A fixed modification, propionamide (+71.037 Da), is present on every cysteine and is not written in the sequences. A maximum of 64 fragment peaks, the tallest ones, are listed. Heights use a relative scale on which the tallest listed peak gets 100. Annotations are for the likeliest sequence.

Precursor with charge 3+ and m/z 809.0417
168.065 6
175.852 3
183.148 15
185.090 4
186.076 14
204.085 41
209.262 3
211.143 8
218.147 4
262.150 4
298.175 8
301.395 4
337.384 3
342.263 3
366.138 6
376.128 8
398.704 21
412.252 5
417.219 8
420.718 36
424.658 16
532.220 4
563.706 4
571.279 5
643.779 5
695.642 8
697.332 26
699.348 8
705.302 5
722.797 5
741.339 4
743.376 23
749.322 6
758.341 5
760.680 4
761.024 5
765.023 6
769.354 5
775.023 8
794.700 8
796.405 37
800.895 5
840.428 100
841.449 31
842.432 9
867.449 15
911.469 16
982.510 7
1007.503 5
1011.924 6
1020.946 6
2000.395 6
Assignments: nothing assigned
Peptide: no reliable match
Measured neutral mass: 2424.103 Da

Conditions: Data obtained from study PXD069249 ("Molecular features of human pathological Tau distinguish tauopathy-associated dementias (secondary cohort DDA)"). Source species: Homo sapiens. Pathological Tau was isolated from post-mortem brain tissue of people with different tauopathies to find disease-specific molecular features. This subset compares progressive supranuclear palsy, corticobasal degeneration and Pick's disease in one brain region (Brodmann area 39). Sample conditions: material: brain tissue, Brodmann area 39; extract: sarkosyl-insoluble fraction; clinical group: corticobasal degeneration. The proteins underwent trypsin digestion. MS2 spectra: HCD, acquired on Q Exactive HF.